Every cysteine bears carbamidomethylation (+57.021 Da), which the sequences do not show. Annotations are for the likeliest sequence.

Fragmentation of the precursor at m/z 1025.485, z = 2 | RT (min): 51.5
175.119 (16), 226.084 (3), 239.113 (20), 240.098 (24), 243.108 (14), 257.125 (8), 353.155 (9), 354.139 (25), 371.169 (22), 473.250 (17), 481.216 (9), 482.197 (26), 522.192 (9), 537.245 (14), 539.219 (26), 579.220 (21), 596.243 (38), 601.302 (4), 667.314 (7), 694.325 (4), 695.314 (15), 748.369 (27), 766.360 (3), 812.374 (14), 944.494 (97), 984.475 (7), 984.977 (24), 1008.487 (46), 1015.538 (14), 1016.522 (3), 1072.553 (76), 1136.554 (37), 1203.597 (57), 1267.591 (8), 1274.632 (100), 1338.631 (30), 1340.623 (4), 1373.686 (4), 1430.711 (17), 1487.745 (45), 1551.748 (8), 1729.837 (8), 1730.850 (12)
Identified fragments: 175.119: y1, 537.245: y5, 812.374: y7, 1008.487: y9, 1136.554: y11, 1267.591: y12, 1338.631: y13, 1551.748: y16, 257.125: b2, 371.169: b3, 473.250: y5-CH4SO, 601.302: y6-CH4SO, 944.494: y9-CH4SO, 1015.538: y10-CH4SO, 1072.553: y11-CH4SO, 1203.597: y12-CH4SO, 1274.632: y13-CH4SO, 1487.745: y16-CH4SO, 1729.837: y18-CH4SO, 239.113: b2-H2O, 240.098: b2-NH3, 353.155: b3-H2O, 354.139: b3-NH3, 481.216: b4-H2O, 482.197: b4-NH3, 539.219: b5-NH3, 596.243: b6-NH3, 694.325: b7-H2O, 695.314: b7-NH3, 243.108: int(QN), 1730.850: y18-CH4SO isotope
Hits: {"QQNQGGVAMGAPVFQGGM[Oxidation]TR": "99%"}
Mods: oxidation on M18; Molecular formula: C84H136N28O28S2; Theoretical neutral mass: 2048.9520 Da; Backbone bonds with an ion: 10 of 19; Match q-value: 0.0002; Observed mass: 2048.955 Da

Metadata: The sample material stems from Arabidopsis thaliana. Sample conditions: strain: Col-0; material: roots; treatment: naphthyl acetic acid; dose: 5 µM; time: 3 days after treatment (17 days growth); medium: 0.3x Murashige and Skoog, 1% sucrose, liquid; extract: anti-GFP co-immunoprecipitation of crosslinked microsomes. Enzyme used for proteolysis: trypsin. MS used: Q Exactive.